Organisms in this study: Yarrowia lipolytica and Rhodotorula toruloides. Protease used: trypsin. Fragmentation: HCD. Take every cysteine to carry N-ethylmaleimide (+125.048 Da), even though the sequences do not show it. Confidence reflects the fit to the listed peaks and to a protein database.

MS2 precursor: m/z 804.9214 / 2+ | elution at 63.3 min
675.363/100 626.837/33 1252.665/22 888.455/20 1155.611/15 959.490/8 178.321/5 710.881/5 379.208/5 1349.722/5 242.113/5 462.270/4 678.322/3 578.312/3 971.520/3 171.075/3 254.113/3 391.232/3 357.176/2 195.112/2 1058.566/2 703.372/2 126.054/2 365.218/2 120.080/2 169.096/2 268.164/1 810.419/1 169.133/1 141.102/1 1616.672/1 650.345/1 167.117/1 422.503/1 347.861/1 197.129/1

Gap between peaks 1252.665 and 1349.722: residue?
Measured gap 97.057 versus residue mass 97.053: a match to proline (P).

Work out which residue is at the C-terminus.
It is arginine (R).

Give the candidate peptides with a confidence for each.
STAPPPVAPLPSDFGR
Chance of being right: 99%
Lower-ranked matches: none

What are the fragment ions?
120.080: immonium F | 141.102: int. AP-CO | 167.117: int. PP-CO | 169.096: int. AP | 169.133: int. PV-CO | 171.075: b2-H2O | 195.112: int. PP | 197.129: int. PV | 242.113: b3-H2O | 268.164: int. PVA | 357.176: b4 | 365.218: int. PPVA | 379.208: y3 | 391.232: int. PPPV | 462.270: int. PPPVA | 578.312: y11(2+) | 626.837: y12(2+) | 650.345: b7 | 675.363: y13(2+) | 678.322: y6 | 703.372: b8-H2O | 710.881: y14(2+) | 888.455: y8 | 959.490: y9 | 1058.566: y10 | 1155.611: y11 | 1252.665: y12 | 1349.722: y13

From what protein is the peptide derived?
BY PROTMAP: gi|472588551|gb|EMS26023.1| Zn(2)-C6 transcription factor [Rhodosporidium toruloides NP11] gi|647396340|emb|CDR38431.1| RHTO0S03e09450g1_1 [Rhodosporidium toruloides] (FGENESH: predicted gene_1.482, A0A0K3CBV3, Rhodotorula toruloides), residues 125 to 140.

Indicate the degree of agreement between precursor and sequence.
Computed m/z 804.9227, giving -1.6 ppm error.

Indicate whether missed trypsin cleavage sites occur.
There are none.

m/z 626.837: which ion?
Identity of m/z 626.837: y12(2+) - the last 12 residues (PPVAPLPSDFGR), charge 2+.